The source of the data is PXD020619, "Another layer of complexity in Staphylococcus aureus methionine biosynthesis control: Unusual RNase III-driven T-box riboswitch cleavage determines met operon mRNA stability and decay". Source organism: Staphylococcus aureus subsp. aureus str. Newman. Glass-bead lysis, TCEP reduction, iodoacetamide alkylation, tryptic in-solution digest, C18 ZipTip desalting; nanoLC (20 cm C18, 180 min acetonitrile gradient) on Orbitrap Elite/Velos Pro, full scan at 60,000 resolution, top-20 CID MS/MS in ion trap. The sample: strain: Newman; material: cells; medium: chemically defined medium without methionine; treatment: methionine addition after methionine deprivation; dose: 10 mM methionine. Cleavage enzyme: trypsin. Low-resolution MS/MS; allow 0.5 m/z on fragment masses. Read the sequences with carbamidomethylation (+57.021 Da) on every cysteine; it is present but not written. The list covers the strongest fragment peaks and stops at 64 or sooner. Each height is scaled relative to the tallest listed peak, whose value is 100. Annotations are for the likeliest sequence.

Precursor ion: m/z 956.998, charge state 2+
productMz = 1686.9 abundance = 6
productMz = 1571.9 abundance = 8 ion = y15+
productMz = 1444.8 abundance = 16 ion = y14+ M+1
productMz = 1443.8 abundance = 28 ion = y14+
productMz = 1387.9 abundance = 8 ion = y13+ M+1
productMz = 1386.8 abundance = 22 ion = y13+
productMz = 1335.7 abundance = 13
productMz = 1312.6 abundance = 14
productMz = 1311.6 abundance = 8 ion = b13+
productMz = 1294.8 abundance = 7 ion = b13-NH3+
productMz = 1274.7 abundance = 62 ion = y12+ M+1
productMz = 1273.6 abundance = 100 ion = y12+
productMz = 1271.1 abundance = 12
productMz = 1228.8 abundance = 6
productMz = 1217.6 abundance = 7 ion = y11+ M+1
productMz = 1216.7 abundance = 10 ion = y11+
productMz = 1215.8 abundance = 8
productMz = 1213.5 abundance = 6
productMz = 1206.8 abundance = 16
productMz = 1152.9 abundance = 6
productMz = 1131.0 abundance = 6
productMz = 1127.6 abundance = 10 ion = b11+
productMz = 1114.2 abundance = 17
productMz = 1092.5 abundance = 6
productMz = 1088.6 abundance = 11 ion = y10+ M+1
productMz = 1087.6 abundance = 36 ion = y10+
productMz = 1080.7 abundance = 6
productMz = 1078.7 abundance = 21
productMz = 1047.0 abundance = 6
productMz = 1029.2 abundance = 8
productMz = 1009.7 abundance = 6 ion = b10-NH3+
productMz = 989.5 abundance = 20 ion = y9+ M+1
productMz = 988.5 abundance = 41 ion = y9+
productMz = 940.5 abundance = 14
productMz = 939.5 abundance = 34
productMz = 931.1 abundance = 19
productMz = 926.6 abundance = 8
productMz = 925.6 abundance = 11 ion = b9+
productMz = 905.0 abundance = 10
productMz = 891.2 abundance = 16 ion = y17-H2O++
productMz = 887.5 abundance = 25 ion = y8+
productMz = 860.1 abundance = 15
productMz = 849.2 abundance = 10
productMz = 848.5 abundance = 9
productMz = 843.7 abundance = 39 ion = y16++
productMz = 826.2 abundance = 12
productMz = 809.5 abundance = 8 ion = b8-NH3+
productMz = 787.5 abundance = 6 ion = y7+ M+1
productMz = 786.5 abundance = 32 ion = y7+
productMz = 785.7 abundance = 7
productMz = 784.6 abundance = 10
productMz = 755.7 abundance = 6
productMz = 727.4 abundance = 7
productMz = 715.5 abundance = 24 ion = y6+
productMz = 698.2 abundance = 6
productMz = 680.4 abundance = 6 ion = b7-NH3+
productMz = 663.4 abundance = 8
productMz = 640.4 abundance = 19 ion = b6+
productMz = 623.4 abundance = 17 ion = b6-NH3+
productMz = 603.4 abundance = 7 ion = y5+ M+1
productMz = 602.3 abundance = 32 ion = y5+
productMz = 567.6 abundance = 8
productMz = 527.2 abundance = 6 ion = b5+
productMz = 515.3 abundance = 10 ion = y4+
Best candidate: NINQGIGEVTTALSSICK(+8)
ID confidence: 0.99
Close rivals: none found
Formula: C73[13C]6H137N21[15N]2O29S
Bond coverage: 13 of 17
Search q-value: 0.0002